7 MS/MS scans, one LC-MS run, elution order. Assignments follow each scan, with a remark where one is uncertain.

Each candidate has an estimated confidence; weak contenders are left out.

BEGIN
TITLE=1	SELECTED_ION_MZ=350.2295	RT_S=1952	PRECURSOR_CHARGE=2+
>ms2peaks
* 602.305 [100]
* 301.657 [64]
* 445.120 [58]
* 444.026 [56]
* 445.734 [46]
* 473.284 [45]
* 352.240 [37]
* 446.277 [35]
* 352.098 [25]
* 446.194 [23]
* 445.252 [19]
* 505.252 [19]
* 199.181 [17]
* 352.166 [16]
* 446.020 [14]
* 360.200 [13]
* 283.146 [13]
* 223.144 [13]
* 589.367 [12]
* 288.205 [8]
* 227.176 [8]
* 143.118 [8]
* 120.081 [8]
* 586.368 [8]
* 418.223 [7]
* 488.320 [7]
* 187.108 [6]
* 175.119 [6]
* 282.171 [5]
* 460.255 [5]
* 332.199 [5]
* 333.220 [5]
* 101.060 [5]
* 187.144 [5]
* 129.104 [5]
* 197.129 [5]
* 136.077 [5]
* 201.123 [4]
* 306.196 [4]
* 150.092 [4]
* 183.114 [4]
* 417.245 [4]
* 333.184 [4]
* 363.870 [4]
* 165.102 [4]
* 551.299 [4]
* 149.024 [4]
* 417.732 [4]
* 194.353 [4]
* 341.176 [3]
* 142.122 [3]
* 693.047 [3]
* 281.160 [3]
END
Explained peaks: no ion series assigned
Peptide call: no reliable match

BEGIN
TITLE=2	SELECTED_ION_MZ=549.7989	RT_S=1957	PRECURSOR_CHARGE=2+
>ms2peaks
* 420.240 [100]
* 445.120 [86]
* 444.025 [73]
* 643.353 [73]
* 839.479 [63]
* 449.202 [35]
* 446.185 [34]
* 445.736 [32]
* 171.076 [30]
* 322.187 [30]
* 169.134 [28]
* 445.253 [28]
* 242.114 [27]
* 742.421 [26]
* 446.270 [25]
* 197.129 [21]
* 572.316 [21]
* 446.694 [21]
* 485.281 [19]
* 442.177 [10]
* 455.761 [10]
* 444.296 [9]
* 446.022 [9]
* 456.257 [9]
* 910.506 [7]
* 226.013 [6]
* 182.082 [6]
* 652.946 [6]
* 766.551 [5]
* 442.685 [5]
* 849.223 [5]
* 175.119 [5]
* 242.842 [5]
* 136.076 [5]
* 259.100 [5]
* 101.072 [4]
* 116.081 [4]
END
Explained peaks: 169.134 int PV-CO, 171.076 b2-H2O, 175.119 y1, 197.129 int PV, 242.114 b3-H2O, 420.240 y8^2, 455.761 y9^2, 485.281 y4, 572.316 y5, 643.353 y6, 742.421 y7, 839.479 y8, 910.506 y9
Peptide call: STAPVASPNVR (near certain)

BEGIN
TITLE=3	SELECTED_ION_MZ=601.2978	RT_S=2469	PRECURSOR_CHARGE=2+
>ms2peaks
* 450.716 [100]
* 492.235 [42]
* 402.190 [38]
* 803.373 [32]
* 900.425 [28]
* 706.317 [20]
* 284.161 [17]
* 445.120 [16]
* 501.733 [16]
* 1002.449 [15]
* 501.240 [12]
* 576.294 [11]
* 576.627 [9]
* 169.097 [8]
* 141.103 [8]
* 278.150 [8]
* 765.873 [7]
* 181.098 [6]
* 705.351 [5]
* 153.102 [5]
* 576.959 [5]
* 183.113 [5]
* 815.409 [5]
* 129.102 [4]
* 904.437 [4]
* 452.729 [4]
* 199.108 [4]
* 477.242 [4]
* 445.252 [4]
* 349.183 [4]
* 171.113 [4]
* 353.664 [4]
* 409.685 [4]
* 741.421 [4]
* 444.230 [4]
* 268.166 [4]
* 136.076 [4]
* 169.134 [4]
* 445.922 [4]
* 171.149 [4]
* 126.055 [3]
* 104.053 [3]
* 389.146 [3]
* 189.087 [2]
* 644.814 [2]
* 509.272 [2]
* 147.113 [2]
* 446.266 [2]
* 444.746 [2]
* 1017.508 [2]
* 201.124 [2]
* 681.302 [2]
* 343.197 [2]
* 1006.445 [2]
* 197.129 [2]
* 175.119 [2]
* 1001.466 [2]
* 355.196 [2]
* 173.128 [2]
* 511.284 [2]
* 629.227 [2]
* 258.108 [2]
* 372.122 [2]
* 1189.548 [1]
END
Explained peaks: 104.053 M immonium, 171.113 int TP-CO, 173.128 a2, 175.119 y1, 181.098 int TP-H2O, 183.113 b2-H2O, 189.087 int ST, 199.108 int TP, 201.124 b2, 284.161 b3-H2O, 353.664 y6^2, 402.190 y7^2, 450.716 y8^2, 492.235 y9-H2O^2, 501.240 y9^2, 706.317 y6, 803.373 y7, 900.425 y8, 1001.466 y9
Peptide call: LSTPPPDMSTR (near certain)

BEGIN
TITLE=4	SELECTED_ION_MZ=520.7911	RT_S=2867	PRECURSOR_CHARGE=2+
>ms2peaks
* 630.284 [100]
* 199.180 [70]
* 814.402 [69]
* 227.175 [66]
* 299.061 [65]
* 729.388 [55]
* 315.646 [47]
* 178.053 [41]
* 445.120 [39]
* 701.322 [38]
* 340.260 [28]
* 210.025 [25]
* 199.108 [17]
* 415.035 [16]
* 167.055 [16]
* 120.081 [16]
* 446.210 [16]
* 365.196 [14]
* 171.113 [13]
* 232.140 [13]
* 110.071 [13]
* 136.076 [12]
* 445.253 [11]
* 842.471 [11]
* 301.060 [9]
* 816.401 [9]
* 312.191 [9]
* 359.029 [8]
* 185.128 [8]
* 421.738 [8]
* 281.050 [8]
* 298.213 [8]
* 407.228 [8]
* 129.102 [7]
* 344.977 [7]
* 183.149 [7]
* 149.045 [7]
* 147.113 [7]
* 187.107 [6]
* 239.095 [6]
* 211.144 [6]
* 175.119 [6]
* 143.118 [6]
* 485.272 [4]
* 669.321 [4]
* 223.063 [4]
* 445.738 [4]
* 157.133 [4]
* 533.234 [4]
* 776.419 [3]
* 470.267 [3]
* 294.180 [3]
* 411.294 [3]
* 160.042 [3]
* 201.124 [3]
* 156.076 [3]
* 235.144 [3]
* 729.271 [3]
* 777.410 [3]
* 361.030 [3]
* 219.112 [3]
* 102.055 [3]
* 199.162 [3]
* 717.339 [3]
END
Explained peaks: 102.055 E immonium, 157.133 int LA-CO, 175.119 y1, 185.128 int LA, 199.180 a2, 227.175 b2, 232.140 y2, 298.213 int ILA, 315.646 y6^2, 340.260 b3, 411.294 b4, 533.234 y5, 630.284 y6, 701.322 y7, 814.402 y8
Peptide call: LILAPGEDGR (near certain)

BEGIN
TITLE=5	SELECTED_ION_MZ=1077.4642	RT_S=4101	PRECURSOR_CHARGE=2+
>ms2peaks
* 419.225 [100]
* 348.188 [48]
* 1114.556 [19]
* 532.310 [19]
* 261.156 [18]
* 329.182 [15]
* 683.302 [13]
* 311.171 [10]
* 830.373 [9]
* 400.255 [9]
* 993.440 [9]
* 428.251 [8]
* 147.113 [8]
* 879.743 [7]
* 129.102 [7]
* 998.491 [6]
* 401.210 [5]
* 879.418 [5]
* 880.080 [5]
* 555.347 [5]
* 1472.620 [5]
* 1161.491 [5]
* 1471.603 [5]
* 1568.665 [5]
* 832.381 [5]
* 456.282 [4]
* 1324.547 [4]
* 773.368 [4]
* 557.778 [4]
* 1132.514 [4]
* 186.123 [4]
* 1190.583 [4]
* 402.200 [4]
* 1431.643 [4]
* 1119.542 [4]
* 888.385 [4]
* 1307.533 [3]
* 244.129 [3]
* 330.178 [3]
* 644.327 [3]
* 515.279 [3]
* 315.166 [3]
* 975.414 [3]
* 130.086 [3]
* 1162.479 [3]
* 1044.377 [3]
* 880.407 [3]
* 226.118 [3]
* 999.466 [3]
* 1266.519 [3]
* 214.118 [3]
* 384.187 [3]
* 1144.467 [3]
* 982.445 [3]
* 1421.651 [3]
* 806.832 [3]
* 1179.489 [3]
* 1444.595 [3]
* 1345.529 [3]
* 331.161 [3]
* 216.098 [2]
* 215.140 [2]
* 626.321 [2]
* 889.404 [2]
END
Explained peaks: 129.102 y1-H2O, 130.086 y1-NH3, 147.113 y1, 186.123 int NV-CO, 214.118 int NV, 215.140 b2, 216.098 int TN, 244.129 y2-NH3, 261.156 y2, 311.171 b3-H2O, 315.166 int TNV, 329.182 b3, 330.178 y3-H2O, 331.161 y3-NH3, 348.188 y3, 400.255 a4, 401.210 y4-H2O, 402.200 y4-NH3, 419.225 y4, 428.251 b4, 515.279 b5, 532.310 y5, 626.321 b6-H2O, 644.327 b6, 683.302 y6, 773.368 b7, 830.373 y7, 888.385 b8, 993.440 y8, 1144.467 b11-NH3, 1161.491 b11, 1162.479 y10-NH3, 1179.489 y10, 1266.519 y11, 1307.533 b12-NH3, 1324.547 b12
Peptide call: ITNVSEEDSGEYFC[+47.9847]LASNK (very likely)

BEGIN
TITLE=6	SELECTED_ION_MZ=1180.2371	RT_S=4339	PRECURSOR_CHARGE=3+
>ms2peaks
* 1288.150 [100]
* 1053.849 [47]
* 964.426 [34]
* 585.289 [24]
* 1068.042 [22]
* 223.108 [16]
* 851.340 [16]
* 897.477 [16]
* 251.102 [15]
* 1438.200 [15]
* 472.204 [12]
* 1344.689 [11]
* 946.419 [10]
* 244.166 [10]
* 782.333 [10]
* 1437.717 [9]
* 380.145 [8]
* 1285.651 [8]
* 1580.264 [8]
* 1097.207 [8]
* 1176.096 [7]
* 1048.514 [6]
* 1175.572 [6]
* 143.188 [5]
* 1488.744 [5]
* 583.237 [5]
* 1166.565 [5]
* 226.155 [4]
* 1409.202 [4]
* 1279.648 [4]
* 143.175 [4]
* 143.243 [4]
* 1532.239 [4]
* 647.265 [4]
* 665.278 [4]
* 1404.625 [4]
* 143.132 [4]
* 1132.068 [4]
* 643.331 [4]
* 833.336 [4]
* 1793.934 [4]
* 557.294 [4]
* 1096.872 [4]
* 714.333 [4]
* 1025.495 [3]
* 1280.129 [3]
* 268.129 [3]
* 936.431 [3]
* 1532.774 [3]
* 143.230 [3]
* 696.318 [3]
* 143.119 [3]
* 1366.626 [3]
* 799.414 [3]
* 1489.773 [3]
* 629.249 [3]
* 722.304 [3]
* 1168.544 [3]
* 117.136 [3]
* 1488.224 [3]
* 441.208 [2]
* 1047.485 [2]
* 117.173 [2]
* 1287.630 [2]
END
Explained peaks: 223.108 a2, 226.155 y2-H2O, 244.166 y2, 251.102 b2, 380.145 b3, 441.208 int PQSQ, 472.204 int PSTGE, 585.289 int PSTGEI, 643.331 y11^2, 647.265 b6-H2O, 665.278 b6, 722.304 b7, 799.414 y14^2, 833.336 b8-H2O, 851.340 b8, 897.477 y16^2, 936.431 a9, 946.419 b9-H2O, 964.426 b9, 1053.849 y29^3, 1068.042 y19^2, 1096.872 y30^3, 1097.207 y30^3 M+1, 1132.068 y20^2, 1166.565 y21-H2O^2, 1175.572 y21^2, 1285.651 y11, 1288.150 y23^2, 1344.689 y24^2, 1404.625 b13, 1409.202 y25^2, 1437.717 y26^2, 1488.224 y27^2, 1580.264 y29^2, 1793.934 y16
Peptide call: SYEPSTGEIPQSQPEDPVSPKPPPTFMELEPK (very likely)

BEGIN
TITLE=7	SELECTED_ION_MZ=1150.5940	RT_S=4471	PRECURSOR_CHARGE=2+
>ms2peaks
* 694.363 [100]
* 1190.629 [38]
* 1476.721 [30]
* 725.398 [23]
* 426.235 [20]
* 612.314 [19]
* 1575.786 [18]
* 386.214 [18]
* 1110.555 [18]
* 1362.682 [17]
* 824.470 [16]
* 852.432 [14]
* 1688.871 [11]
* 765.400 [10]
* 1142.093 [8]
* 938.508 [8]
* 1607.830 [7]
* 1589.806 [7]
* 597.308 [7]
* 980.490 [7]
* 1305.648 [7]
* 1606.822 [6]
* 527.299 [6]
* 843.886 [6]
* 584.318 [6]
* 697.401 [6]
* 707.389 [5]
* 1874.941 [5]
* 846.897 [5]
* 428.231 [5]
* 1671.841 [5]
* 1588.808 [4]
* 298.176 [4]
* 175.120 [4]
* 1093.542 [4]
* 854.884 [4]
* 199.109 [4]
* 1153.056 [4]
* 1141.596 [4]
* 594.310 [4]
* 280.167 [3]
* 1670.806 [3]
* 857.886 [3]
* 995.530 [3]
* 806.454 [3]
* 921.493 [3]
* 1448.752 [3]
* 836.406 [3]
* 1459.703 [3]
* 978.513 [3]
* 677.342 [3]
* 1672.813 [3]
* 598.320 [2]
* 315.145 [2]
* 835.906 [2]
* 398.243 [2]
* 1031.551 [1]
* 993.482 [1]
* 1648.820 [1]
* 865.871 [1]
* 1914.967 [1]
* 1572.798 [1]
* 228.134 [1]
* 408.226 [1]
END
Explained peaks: 175.120 y1, 199.109 b2, 228.134 int VQ, 280.167 b3-H2O, 298.176 b3, 315.145 int QW, 386.214 y3, 398.243 a4, 408.226 b4-H2O, 426.235 b4, 428.231 int QWL, 527.299 int VQWL, 584.318 a5, 597.308 y5, 612.314 b5, 677.342 y6-NH3, 694.363 y6, 697.401 a6, 707.389 b6-H2O, 725.398 b6, 765.400 y7, 806.454 b7-H2O, 824.470 b7, 852.432 y8, 938.508 b8, 980.490 y9, 995.530 b9, 1110.555 b10, 1141.596 precursor-H2O^2, 1142.093 precursor-H2O^2 M+1, 1190.629 y11, 1305.648 y12, 1362.682 y13, 1448.752 b13, 1459.703 y14-NH3, 1476.721 y14, 1575.786 y15, 1588.808 b15-H2O, 1589.806 b15-NH3, 1606.822 b15, 1607.830 b15 M+1, 1671.841 y16-NH3, 1688.871 y16, 1874.941 y17, 1914.967 b18
Peptide call: PTVQWLVNGDPLQSAPPNPNR (near certain)

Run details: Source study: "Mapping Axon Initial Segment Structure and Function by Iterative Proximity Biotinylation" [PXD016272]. Species: Rattus norvegicus. The proteins had been digested by trypsin. Fragment ions were generated by HCD.